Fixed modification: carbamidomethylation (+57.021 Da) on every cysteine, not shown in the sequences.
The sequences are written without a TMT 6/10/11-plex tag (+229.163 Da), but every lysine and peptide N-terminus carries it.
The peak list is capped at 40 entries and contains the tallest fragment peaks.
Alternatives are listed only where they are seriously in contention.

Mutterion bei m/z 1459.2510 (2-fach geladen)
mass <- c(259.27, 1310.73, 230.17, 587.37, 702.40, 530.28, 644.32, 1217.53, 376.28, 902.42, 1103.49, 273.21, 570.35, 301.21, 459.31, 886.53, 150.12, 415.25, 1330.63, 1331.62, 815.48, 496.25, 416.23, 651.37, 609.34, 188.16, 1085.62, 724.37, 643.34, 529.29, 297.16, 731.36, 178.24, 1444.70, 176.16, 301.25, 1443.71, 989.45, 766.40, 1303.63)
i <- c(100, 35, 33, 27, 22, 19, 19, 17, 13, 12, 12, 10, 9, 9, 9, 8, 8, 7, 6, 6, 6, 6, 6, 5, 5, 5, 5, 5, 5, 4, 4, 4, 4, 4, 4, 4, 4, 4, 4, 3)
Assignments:
  376.28 y1
  651.37 y3
  766.40 y4
  301.21 b1
  415.25 b2
  530.28 b3
  644.32 b4
  731.36 b5
  902.42 b7
  989.45 b8
  1103.49 b9
  1217.53 b10
  1330.63 b11
  1443.71 b12
  459.31 y2-CH4SO
  587.37 y3-CH4SO
  702.40 y4-CH4SO
  815.48 y5-CH4SO
  886.53 y6-CH4SO
  1085.62 y8-CH4SO
  1310.73 y11-CH4SO
  273.21 a1
  297.16 int. PGAA
  496.25 int. PGAAQA
  230.17 tag ion
  1444.70 b12 isotope
Peptide: ANN[+0.9840]NSGNSNNLLVPGAAQAIDQM[+15.9949]K via the M+1 peak
Confidence: highly likely
Mods: deamidation on N3 and oxidation on M23; Calculated monoisotopic mass: 2915.4813 Da; Share of listed intensity explained: 64%

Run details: The sample under study is from Bacillus subtilis PY79. Conditions of this sample: strain: PY79; material: mature spores; extract: high pH reversed-phase peptide fraction; fraction: 3. Protein cleavage by trypsin. The experiment used Orbitrap Fusion as its mass spectrometer.